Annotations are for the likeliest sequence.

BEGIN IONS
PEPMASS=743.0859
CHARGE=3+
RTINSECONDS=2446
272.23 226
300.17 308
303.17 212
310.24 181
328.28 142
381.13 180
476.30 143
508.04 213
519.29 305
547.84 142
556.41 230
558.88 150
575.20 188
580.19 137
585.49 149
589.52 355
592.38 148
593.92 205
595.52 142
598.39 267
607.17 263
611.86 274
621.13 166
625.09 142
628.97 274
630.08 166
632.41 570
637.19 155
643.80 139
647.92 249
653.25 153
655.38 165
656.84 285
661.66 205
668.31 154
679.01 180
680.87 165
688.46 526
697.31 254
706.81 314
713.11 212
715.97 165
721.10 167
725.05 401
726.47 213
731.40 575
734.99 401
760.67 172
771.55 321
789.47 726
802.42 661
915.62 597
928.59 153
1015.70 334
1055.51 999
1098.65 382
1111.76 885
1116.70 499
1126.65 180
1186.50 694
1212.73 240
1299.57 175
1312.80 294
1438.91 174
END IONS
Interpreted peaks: 303.17: y3 +GAR | 519.29: y5 +TD | 632.41: y6 +L | 731.40: y7 +V | 802.42: y8 +A | 915.62: y9 +L | 508.04: y10(2+) +V | 1111.76: y11 +P | 556.41: y11(2+) | 1212.73: y12 +T | 1438.91: y14 +PE | 476.30: b5 | 589.52: b6 +L | 688.46: b7 +V | 789.47: b8 +T | 1015.70: b10 +PE | 1116.70: b11 +T | 558.88: b11(2+) | 1312.80: b13 +PV | 656.84: b13(2+) | 771.55: b8-18 | 1098.65: b11-18 | 647.92: b13-18(2+) | 607.17: y12(2+) or b12(2+)
Peptide: HGPLALVTPETPVLAVLTDGAR
ID confidence: very strong, 99%
Modified residues: none; Formula: C100H167N27O30; Share of listed intensity explained: 50%; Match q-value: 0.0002; Observed mass: 2226.236 Da; Residues the ladder does not order: H1-A5, P9-E10, T18-D19, G20-R22

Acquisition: Sample details: run type: fraction series; organism: Candidatus Nanohaloarchaeum antarcticus with Halorubrum lacusprofundi (enrichment co-culture); material: cells (whole cell protein extract); extract: SDS-PAGE gel slice, in-gel trypsin digest; fraction: gel slice 95-175 kDa. Digestion enzyme: trypsin. Acquisition was done on Orbitrap Fusion Lumos. Fragment masses are of low resolution, good to about 0.5 m/z.